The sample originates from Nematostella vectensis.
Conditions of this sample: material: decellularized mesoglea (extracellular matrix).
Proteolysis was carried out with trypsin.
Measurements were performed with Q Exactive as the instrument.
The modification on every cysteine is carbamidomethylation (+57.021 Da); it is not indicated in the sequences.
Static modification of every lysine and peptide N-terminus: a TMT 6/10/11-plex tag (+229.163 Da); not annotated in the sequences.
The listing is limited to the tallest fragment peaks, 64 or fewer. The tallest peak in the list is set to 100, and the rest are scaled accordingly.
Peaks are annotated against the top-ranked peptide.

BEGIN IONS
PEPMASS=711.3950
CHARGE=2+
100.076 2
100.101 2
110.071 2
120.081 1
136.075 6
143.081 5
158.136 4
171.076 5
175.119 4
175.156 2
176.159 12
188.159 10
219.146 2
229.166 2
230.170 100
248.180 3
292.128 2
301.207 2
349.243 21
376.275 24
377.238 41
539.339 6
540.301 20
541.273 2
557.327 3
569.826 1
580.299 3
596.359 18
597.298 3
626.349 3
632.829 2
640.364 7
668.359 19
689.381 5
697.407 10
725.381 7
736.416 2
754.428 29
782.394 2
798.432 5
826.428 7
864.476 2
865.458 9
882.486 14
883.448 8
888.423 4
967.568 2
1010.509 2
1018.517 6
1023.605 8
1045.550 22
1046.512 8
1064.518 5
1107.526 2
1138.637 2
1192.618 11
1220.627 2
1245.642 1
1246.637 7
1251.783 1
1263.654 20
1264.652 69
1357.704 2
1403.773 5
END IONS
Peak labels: F immonium = 120.081, Y immonium = 136.075, tag ion = 230.170, int(YQ) = 292.128, a1 = 349.243, y1 = 376.275, b1 = 377.238, y2 = 539.339, b2 = 540.301, y3 = 596.359, a3 = 640.364, b3 = 668.359, y4 = 697.407, b4 = 725.381, y5-H2O = 736.416, y5 = 754.428, a5 = 798.432, b5 = 826.428, y6-H2O = 864.476, y6-NH3 = 865.458, y6 = 882.486, b6 = 883.448, a7 = 1018.517, y7 = 1045.550, b7 = 1046.512
Rank 1: FYQGTGYK
Estimated probability: 99%
Next best: n/a
Modified residues: only the fixed ones
Elemental formula: C62[13C]8H102N12[15N]2O17
Matched intensity: 64%
Bond coverage: 7 of 7
Species: Nematostella vectensis
Measured neutral mass: 1420.775 Da
Residues the ladder does not order: none